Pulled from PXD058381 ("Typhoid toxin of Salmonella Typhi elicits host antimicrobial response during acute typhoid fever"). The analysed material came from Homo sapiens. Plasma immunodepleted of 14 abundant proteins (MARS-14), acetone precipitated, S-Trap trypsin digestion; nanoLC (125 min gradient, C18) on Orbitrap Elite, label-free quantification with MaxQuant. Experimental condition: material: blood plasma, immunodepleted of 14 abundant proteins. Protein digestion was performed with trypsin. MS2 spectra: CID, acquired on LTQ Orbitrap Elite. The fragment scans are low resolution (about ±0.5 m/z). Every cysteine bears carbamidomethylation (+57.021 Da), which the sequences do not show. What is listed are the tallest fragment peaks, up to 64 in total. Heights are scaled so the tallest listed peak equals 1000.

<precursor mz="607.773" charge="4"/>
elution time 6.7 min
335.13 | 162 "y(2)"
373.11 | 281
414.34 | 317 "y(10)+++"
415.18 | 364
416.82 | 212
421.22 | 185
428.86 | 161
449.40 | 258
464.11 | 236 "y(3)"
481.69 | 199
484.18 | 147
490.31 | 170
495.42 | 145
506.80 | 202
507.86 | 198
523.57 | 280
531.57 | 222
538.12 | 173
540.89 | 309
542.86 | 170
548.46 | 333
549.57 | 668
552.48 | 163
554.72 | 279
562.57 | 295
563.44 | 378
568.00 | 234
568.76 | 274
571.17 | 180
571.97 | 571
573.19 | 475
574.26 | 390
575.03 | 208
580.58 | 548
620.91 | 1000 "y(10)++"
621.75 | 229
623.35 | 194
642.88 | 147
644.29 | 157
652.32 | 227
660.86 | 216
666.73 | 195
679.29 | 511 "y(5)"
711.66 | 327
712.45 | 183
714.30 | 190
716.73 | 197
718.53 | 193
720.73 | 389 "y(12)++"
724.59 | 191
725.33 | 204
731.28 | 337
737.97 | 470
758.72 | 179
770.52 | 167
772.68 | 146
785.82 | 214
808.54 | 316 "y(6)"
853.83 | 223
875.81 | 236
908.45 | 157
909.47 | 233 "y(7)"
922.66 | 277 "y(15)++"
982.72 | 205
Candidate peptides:
- M(ox)ATHQKDCSLPYATESKECR | 99%
Mods: oxidation on M1
Elemental formula: C98H158N30O36S3
Calculated monoisotopic mass: 2427.0617 Da
Bonds covered: 8 of 19
Measured neutral mass: 2427.063 Da